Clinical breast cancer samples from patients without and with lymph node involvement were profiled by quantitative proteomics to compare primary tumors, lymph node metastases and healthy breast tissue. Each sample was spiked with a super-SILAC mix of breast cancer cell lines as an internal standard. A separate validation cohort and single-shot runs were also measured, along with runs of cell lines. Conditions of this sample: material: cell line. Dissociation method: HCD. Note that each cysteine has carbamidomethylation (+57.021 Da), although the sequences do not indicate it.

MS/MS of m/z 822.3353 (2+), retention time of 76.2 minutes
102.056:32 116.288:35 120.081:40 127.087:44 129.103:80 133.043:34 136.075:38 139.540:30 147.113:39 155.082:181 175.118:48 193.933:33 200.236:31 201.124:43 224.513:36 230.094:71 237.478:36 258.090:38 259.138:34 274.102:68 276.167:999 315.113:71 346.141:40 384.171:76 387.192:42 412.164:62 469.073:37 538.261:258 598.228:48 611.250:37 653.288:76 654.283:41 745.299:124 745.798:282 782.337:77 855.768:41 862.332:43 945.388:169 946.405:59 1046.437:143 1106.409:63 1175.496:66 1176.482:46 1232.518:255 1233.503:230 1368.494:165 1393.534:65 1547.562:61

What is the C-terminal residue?
The residue is arginine (R).

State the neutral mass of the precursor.
With 1.00728 as the proton mass, (m/z − 1.00728) × 2 = 1642.656 Da.

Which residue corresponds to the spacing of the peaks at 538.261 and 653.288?
For a gap of 115.027, the match is aspartate (D), with residue mass 115.027.

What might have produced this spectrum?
{"PGPCGETYEDFDTR": "99%"}

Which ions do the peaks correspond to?
175.12  y1
276.17  y2
538.26  y4
653.29  y5
782.34  y6
945.39  y7
1046.44  y8
1175.50  y9
1232.52  y10
745.30  y12^2
155.08  b2
412.16  b4
598.23  b6
862.33  b8
1106.41  b10
1368.49  b12
259.14  y2-NH3
127.09  a2
384.17  a4
230.09  internal PC-CO
258.09  internal PC
315.11  internal GPC
102.06  Imm-E
120.08  Imm-F
133.04  Imm-C(cam)
136.08  Imm-Y

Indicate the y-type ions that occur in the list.
y1, y2, y4, y5, y6, y7, y8, y9, y10 and y12.

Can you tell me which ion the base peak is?
The peak at m/z 276.167 is y2: the last 2 residues (TR), charge 1+.

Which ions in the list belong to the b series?
b2, b4, b6, b8, b10 and b12.